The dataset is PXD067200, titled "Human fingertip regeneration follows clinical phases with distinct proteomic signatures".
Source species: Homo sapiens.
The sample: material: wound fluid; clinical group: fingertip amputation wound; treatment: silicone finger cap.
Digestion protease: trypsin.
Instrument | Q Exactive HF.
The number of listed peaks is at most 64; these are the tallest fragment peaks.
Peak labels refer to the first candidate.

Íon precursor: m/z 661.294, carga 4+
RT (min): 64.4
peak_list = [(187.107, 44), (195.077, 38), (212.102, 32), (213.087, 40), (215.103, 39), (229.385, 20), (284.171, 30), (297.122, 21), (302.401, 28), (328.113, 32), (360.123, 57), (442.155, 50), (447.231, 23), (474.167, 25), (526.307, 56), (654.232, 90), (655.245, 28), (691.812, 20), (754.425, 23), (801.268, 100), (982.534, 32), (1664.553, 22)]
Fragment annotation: 526.307 = y4, 982.534 = y8, 212.102 = b2, 442.155 = b4, 654.232 = b6, 801.268 = b7, 195.077 = b2-NH3, 187.107 = int(VD-CO), 213.087 = int(PD), 215.103 = int(VD), 328.113 = int(PDD), 360.123 = int(PDM[Oxidation])
Top candidate: NPDDPDM[Oxidation]VDVFM[Oxidation]DHLDIDHNKK
Chance of being right: 0.90
Could also be: none found
Mods: oxidation on M7 and oxidation on M12; Elemental formula: C111H168N30O41S2; Bonds covered: 6 of 21; Source protein: Filaggrin (FLG, P20930); Residues the ladder does not order: N1-P2, P5-D6, V8-H14, L15-D18, H19-K22